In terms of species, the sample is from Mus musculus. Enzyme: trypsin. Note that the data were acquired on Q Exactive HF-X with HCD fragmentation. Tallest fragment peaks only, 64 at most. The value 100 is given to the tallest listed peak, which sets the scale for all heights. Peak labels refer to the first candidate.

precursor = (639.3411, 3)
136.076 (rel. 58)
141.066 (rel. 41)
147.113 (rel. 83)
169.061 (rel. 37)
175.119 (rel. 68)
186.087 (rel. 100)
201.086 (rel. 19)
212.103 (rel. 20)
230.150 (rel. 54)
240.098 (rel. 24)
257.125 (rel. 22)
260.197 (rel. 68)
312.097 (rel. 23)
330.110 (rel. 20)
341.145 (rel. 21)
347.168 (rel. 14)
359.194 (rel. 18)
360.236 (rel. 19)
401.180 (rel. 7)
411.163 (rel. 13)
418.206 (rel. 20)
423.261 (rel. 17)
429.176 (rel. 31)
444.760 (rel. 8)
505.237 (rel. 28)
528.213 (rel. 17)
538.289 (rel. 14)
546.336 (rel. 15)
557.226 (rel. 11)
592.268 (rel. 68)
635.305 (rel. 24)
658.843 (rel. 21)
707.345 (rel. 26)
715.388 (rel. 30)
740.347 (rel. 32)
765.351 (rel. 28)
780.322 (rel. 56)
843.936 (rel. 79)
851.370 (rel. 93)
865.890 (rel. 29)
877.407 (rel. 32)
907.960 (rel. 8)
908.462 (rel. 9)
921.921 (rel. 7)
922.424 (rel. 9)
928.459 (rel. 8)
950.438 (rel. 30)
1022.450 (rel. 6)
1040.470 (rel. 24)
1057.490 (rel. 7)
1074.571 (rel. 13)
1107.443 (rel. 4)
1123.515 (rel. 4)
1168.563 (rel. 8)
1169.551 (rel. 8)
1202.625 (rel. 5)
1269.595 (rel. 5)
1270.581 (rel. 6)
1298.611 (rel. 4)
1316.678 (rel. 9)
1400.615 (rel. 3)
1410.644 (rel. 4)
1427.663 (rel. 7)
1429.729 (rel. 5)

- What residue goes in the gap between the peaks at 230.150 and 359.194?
  A gap of 129.044 fits glutamate (E), residue mass 129.043.

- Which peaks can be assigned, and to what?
  147.113	y1
230.150	b2
260.197	y2
359.194	b3
429.176	internal-NQGE
444.760	y7²⁺
658.843	y11²⁺
715.388	y12²⁺
843.936	y14²⁺
1074.571	y9
1202.625	y10
1316.678	y11

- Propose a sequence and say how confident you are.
  TKEQINQGEERLTELK 99%
Further peaks fit a co-eluting peptide: ANAEEMTKYHSDDYIK, 3+, precursor 638.96. Ions: b2 186.087, b3 257.125, y3 423.261, y4 538.289, y6 740.347, y7 877.407, y8 1040.470, y9 1168.563